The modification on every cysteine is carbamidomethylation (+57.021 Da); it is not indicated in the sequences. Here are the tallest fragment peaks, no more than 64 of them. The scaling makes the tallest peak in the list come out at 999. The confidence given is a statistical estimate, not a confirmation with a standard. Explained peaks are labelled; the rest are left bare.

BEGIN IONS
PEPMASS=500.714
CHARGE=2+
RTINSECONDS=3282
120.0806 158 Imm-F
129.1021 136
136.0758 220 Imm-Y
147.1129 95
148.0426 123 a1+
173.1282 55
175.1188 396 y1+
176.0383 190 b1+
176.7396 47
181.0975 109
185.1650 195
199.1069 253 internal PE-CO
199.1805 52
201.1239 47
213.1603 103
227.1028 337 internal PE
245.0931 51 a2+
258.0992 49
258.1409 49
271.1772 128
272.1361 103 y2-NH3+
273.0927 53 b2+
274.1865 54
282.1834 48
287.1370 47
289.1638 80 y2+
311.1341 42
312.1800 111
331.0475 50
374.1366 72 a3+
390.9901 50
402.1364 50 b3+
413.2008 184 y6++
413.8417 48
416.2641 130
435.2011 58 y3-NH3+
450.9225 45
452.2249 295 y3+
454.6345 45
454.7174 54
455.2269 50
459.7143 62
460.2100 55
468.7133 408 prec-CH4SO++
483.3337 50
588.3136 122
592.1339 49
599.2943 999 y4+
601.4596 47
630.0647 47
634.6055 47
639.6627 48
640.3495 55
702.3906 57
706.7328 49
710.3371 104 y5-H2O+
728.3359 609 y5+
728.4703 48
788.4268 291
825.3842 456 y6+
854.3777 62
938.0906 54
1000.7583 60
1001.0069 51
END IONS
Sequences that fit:
1. [Formyl]-M[Oxidation]PEFYNR: very likely
Monoisotopic mass: 999.4120 Da
Bonds covered: 6 of 6
Source protein: Argininosuccinate synthase (Ass1, P16460)
Order not shown by the fragments: none

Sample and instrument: The biological material was derived from Mus musculus. Sample details: strain: CD-1 IGS. Proteins were proteolysed with trypsin. Instrument for these spectra: Orbitrap Fusion.